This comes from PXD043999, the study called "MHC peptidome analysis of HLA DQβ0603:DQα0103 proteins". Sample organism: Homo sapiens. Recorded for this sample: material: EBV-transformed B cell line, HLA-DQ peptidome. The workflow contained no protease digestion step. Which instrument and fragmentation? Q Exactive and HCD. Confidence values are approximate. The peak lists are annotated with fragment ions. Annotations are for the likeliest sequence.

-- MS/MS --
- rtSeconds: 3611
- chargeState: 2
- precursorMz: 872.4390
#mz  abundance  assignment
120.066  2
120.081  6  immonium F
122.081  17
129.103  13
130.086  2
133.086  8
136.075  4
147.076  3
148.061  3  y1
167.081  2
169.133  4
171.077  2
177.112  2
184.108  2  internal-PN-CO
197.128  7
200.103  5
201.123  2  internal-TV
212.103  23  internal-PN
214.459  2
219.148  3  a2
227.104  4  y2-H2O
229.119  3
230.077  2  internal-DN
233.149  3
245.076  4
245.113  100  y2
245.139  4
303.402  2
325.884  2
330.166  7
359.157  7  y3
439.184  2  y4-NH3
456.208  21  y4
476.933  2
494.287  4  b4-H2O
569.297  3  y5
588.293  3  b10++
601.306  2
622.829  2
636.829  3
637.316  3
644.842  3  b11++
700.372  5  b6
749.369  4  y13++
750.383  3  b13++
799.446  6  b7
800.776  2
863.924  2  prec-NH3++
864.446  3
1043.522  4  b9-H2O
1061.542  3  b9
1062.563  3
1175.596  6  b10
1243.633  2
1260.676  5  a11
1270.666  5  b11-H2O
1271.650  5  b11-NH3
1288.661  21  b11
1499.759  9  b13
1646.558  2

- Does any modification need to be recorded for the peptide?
  Nope.

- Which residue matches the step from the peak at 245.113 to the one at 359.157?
  Between the peaks lies a gap of 114.044, matching asparagine (N), for which the residue mass is 114.043.

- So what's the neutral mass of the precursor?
  1742.863 Da, i.e. (m/z − 1.00728) × 2.

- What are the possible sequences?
  FVKHSTVFDNLPNPE (prob. 0.99)